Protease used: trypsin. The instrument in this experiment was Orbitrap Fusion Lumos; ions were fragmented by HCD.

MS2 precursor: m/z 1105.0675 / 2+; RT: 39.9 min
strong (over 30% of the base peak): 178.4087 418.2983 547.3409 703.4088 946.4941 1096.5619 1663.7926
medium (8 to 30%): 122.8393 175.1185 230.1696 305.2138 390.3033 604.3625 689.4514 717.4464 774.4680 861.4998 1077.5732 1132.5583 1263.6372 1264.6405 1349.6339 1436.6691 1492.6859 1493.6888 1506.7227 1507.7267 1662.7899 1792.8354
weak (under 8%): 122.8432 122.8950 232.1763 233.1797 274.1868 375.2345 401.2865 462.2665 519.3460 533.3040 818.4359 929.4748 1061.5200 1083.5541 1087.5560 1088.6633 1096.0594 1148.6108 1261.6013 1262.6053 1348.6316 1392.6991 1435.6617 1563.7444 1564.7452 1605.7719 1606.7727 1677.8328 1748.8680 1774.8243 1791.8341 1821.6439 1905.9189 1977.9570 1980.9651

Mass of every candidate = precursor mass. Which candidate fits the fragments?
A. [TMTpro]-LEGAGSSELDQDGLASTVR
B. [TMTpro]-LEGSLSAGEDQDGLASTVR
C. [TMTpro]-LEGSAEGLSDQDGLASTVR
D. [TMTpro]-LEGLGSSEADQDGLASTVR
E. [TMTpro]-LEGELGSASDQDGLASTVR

D, that is, [TMTpro]-LEGLGSSEADQDGLASTVR.

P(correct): 99%
Explained peaks: 175.1185 [y1] | 274.1868 [y2] | 305.2138 [whole tag] | 375.2345 [y3] | 390.3033 [a1] | 418.2983 [b1] | 462.2665 [y4] | 519.3460 [a2] | 533.3040 [y5] | 547.3409 [b2] | 604.3625 [b3] | 689.4514 [a4] | 703.4088 [y7] | 717.4464 [b4] | 774.4680 [b5] | 818.4359 [y8] | 861.4998 [b6] | 929.4748 [y9-NH3] | 946.4941 [y9] | 1061.5200 [y10] | 1077.5732 [b8] | 1096.0594 [precursor-H2O^2] | 1096.5619 [precursor-NH3^2] | 1132.5583 [y11] | 1148.6108 [b9] | 1261.6013 [y12] | 1262.6053 [y12 M+1] | 1263.6372 [b10] | 1264.6405 [b10 M+1] | 1348.6316 [y13] | 1349.6339 [y13 M+1] | 1435.6617 [y14] | 1492.6859 [y15] | 1493.6888 [y15 M+1] | 1506.7227 [b12] | 1507.7267 [b12 M+1] | 1563.7444 [b13] | 1564.7452 [b13 M+1] | 1605.7719 [y16] | 1662.7899 [y17] | 1791.8341 [y18]